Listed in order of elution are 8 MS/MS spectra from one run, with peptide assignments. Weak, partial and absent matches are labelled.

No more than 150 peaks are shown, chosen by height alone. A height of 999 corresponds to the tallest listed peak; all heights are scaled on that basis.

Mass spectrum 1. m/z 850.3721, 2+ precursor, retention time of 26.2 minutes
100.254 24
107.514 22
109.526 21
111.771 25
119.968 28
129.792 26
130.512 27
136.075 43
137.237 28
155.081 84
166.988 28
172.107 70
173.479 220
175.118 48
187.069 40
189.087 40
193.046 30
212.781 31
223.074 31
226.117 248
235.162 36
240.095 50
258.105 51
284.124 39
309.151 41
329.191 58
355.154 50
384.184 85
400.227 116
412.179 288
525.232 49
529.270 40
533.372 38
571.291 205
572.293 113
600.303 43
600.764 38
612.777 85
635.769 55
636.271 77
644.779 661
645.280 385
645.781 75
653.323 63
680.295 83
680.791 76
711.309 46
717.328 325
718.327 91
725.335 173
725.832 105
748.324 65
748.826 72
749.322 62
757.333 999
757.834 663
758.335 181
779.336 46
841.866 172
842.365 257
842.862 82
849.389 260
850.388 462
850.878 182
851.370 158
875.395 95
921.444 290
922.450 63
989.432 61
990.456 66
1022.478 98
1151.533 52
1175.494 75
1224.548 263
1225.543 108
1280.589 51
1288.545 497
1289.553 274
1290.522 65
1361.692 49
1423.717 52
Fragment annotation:
y1 175.118
y3 329.191
y7 717.328
y9 875.395
y10 989.432
y12 1175.494
y13 1288.545
y13++ 644.779
y14++ 680.295
y16++ 757.333
b2 187.069
b3 284.124
b5 412.179
b6 525.232
y13-CH4SO 1224.548
y13-CH4SO++ 612.777
y13-H2O++ 635.769
y13-NH3++ 636.271
y16-CH4SO++ 725.335
y16-H2O++ 748.324
y16-NH3++ 748.826
a5 384.184
internal PG 155.081
internal PGA 226.117
y13++ 13C 645.280
y13++ 13C2 645.781
y14++ 13C 680.791
y7 13C 718.327
y16-CH4SO++ 13C 725.832
y16-NH3++ 13C 749.322
y16++ 13C 757.834
y16++ 13C2 758.335
y13-CH4SO 13C 1225.543
y13 13C 1289.553
Possible identities:
#1 GEPGAP(+15.99)GENGTP(+15.99)GAM(+15.99)GPR 0.75

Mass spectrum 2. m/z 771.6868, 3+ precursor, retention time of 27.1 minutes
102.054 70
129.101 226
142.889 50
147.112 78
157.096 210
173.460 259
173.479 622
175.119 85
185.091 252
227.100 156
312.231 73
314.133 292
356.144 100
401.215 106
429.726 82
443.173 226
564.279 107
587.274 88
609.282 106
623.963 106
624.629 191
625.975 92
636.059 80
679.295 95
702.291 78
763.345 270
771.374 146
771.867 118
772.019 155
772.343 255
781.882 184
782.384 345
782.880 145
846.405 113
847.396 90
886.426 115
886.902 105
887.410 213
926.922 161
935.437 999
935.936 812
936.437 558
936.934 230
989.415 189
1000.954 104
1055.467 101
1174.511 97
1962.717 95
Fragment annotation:
y1 147.112
y7 886.426
y16++ 886.902
y17++ 935.437
b2 185.091
b3 314.133
b4 443.173
y1-H2O 129.101
y17-NH3++ 926.922
y19-H2O++ 1055.467
a2 157.096
internal PEE 356.144
imm E 102.054
y16++ 13C 887.410
y17++ 13C 935.936
y17++ 13C2 936.437
y17++ 13C3 936.934
Possible identities:
#1 SPEEPPAAESSEKSPEQEQQK isolated at M+1 0.90
Calculated mass: 2311.0452 Da
Bonds covered: 6 of 20
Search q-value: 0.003

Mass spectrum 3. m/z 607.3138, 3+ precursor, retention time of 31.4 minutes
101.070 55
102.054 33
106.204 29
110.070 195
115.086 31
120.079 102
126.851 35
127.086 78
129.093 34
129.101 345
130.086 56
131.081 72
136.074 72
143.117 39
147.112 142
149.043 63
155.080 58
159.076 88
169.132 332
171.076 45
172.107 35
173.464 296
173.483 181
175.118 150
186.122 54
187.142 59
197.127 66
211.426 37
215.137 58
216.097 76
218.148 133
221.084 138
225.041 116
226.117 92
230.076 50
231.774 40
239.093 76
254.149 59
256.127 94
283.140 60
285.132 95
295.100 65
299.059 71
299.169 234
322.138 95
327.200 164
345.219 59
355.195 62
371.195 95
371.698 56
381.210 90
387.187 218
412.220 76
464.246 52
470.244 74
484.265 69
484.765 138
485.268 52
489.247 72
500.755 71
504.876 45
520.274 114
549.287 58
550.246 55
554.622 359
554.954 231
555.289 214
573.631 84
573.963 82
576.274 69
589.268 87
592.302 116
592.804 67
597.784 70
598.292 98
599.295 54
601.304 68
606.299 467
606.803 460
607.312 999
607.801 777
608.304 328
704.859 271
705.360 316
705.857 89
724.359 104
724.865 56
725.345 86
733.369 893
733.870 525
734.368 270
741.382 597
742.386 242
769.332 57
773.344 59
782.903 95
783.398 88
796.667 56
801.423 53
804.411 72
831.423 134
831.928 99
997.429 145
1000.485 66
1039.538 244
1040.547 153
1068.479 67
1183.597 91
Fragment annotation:
y1 175.118
y3 345.219
y7 741.382
y7++ 371.195
y10 1039.538
y10++ 520.274
y12 1183.597
y12++ 592.302
y14++ 704.859
y15++ 733.369
y16++ 782.903
y17++ 831.423
y17+++ 554.622
y18+++ 573.631
b2 159.076
b3 256.127
b4 355.195
b5 412.220
y7-NH3 724.359
a2 131.081
a4 327.200
precursor-H2O+++ 601.304
precursor+++ 607.312
internal GPV 254.149
internal GPQ 283.140
internal P(+15.99)GK 299.169
imm Q 101.070
imm E 102.054
y7++ 13C 371.698
y17+++ 13C 554.954
y17+++ 13C2 555.289
y18+++ 13C 573.963
y12++ 13C 592.804
y14++ 13C 705.360
y14++ 13C2 705.857
y15++ 13C 733.870
y15++ 13C2 734.368
y7 13C 742.386
y17++ 13C 831.928
y10 13C 1040.547
Possible identities:
#1 TGPVGPQGSP(+15.99)GKP(+15.99)GPEGLR 0.70

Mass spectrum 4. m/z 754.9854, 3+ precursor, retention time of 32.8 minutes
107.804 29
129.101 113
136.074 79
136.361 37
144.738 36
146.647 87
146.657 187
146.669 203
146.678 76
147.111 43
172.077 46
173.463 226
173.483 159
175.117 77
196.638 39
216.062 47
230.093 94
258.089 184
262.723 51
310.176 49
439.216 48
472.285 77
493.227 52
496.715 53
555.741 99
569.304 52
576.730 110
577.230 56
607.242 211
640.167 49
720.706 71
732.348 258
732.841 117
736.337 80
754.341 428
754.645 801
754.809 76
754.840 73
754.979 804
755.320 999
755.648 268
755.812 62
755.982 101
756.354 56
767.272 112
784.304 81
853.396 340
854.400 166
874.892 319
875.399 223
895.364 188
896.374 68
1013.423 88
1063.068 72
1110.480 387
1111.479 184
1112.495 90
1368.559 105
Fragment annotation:
y1 175.117
y7 853.396
y8 1013.423
y9 1110.480
y9++ 555.741
b5 607.242
b6 767.272
b7 895.364
b8++ 496.715
b9++ 576.730
precursor+++ 754.645
imm Y 136.074
b9++ 13C 577.230
precursor+++ 13C 754.979
precursor+++ 13C2 755.320
precursor+++ 13C3 755.648
y7 13C 854.400
b7 13C 896.374
y9 13C 1111.479
Possible identities:
#1 GRYDDC(+57.02)KPC(+57.02)PC(+57.02)PYTETSR isolated at M+1 0.90
Calculated mass: 2260.9300 Da
Bonds covered: 8 of 17
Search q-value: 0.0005

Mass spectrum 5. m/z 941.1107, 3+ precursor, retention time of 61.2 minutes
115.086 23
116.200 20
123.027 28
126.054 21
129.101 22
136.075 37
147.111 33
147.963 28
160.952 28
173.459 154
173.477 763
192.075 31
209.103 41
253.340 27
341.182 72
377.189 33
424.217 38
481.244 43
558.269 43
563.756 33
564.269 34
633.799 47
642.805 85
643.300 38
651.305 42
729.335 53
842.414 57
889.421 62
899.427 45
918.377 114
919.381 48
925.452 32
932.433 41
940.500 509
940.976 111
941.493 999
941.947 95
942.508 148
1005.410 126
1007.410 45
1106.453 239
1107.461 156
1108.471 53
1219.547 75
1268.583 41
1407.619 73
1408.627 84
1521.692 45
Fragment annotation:
y1 147.111
y4 424.217
y5 481.244
y9 918.377
y10 1005.410
y11 1106.453
y12 1219.547
y14 1407.619
y17++ 889.421
b2 209.103
b5 558.269
b8 729.335
b9 842.414
b10 899.427
y1-H2O 129.101
b4-H2O 377.189
b13-H2O++ 563.756
imm Y 136.075
y9 13C 919.381
y11 13C 1107.461
y11 13C2 1108.471
y14 13C 1408.627
Possible identities:
#1 AHSVYGGGLGGSTRISTITSGGC(+57.02)YGGGYK isolated at M+1 0.90
Calculated mass: 2819.3297 Da
Bonds covered: 14 of 28
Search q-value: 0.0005

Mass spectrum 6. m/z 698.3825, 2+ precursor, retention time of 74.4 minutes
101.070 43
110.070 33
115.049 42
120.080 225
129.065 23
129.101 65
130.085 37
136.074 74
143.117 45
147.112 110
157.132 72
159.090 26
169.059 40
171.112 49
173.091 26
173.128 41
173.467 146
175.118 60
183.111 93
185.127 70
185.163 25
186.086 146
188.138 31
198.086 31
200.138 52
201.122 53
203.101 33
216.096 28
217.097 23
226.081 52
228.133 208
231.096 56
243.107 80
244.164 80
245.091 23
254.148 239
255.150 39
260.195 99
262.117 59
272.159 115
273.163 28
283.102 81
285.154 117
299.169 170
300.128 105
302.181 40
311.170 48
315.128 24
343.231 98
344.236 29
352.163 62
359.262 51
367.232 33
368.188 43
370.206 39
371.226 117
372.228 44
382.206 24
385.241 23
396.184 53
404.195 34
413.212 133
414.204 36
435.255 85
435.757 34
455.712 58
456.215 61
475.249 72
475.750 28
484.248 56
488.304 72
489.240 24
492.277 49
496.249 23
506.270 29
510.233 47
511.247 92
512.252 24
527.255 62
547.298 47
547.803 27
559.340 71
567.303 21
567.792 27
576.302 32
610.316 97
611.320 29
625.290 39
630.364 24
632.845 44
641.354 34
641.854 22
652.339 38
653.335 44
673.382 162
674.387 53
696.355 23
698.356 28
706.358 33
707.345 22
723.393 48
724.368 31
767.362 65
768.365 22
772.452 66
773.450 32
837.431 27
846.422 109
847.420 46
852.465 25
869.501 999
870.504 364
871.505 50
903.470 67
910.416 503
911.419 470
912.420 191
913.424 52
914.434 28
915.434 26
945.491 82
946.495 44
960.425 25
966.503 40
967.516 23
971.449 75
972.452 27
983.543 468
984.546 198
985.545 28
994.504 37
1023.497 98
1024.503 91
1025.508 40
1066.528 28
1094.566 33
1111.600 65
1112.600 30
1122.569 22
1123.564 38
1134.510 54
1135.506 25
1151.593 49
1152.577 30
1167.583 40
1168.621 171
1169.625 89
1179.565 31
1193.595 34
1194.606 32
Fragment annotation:
y1 147.112
y2 260.195
y3 359.262
y4 488.304
y5 559.340
y6 673.382
y7 772.452
y8 869.501
y8++ 435.255
y9 983.543
y9++ 492.277
y10 1111.600
y11 1168.621
y12++ 641.354
b1 115.049
b2 228.133
b3 285.154
b4 413.212
b5 527.255
y1-H2O 129.101
y1-NH3 130.085
y10-NH3 1094.566
y10-H2O++ 547.298
y11-NH3 1151.593
y11-NH3++ 576.302
y12-NH3++ 632.845
b4-NH3 396.184
a2 200.138
internal LG-CO 143.117
internal LG 171.112
internal GQ 186.086
internal QN 243.107
internal LGQ 299.169
internal GQN 300.128
internal NPV 311.170
internal NAE 315.128
internal PVNA 382.206
internal PVNAE 511.247
internal PVNAEV 610.316
imm Q 101.070
y8++ 13C 435.757
internal PVNAE 13C 512.252
y10-H2O++ 13C 547.803
internal PVNAEV 13C 611.320
y12++ 13C 641.854
y6 13C 674.387
y7 13C 773.450
y8 13C 870.504
y8 13C2 871.505
y9 13C 984.546
y9 13C2 985.545
y10 13C 1112.600
y11 13C 1169.625
Possible identities:
#1 (+43.01)-ALGQNPVNAEVLK 0.75

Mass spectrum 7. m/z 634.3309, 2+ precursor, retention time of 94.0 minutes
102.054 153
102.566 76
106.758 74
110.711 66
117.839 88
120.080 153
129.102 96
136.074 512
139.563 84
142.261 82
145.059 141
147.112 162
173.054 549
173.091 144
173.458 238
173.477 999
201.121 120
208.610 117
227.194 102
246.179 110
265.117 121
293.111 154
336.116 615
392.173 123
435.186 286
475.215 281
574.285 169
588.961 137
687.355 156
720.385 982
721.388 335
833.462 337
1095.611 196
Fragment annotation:
y1 147.112
y2 246.179
y6 720.385
y7 833.462
y9 1095.611
b1 173.054
b2 336.116
b3 435.186
y1-H2O 129.102
a1 145.059
internal PTFE 475.215
internal PTFEV 574.285
imm E 102.054
imm F 120.080
imm Y 136.074
y6 13C 721.388
Possible identities:
#1 (+43.01)-EYVLPTFEVK 0.90
Calculated mass: 1266.6496 Da
Bonds covered: 6 of 9
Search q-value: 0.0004

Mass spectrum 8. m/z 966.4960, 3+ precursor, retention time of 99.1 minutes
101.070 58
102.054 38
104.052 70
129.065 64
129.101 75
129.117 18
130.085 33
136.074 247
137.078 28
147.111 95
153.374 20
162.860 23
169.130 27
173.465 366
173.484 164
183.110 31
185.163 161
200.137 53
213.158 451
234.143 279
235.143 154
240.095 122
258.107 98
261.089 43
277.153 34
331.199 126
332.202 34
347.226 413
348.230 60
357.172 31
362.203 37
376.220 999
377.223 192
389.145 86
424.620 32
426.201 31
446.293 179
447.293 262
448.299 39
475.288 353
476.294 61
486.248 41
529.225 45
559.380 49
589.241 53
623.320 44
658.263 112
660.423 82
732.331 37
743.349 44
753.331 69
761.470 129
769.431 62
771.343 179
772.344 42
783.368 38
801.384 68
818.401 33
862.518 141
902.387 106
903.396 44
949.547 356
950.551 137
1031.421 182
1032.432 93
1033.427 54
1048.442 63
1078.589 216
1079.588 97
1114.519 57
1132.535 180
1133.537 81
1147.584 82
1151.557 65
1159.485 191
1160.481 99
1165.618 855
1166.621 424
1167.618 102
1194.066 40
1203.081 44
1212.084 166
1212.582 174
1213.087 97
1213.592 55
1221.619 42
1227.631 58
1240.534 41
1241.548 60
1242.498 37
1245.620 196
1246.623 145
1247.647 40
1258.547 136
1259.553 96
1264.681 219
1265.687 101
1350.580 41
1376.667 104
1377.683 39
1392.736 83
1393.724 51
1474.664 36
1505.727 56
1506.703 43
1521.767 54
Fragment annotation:
y1 147.111
y2 234.143
y3 347.226
y4 446.293
y5 559.380
y6 660.423
y7 761.470
y8 862.518
y9 949.547
y10 1078.589
y11 1165.618
y12 1264.681
y13 1392.736
y23++ 1212.084
b2 213.158
b3 376.220
b4 475.288
b11 1132.535
b12 1245.620
b13 1376.667
y1-H2O 129.101
y1-NH3 130.085
y15-NH3++ 818.401
y23-H2O++ 1203.081
a2 185.163
a4 447.293
internal EQ-H2O 240.095
internal EQ 258.107
internal ME 261.089
internal LY 277.153
internal EQV 357.172
internal MEQ 389.145
imm Q 101.070
imm E 102.054
imm M 104.052
imm Y 136.074
imm Y 13C 137.078
y3 13C 348.230
b3 13C 377.223
a4 13C 448.299
b4 13C 476.294
y9 13C 950.551
y10 13C 1079.588
b11 13C 1133.537
y11 13C 1166.621
y11 13C2 1167.618
y23++ 13C 1212.582
y23++ 13C2 1213.087
y23++ 13C3 1213.592
b12 13C 1246.623
y12 13C 1265.687
Possible identities:
#1 VLYVPTN(+0.98)GGTELMEQVSESTTTLVLSK 0.90
Calculated mass: 2896.4627 Da
Bonds covered: 19 of 26
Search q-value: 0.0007

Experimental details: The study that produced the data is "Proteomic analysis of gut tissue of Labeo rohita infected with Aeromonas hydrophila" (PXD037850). The sample was taken from Labeo rohita. Recorded for this sample: material: intestine tissue; treatment: vehicle (PBS injection); time: 48 hours post infection. The sample was digested using trypsin. The fragmentation method was HCD, and the measurements were made on Orbitrap Fusion.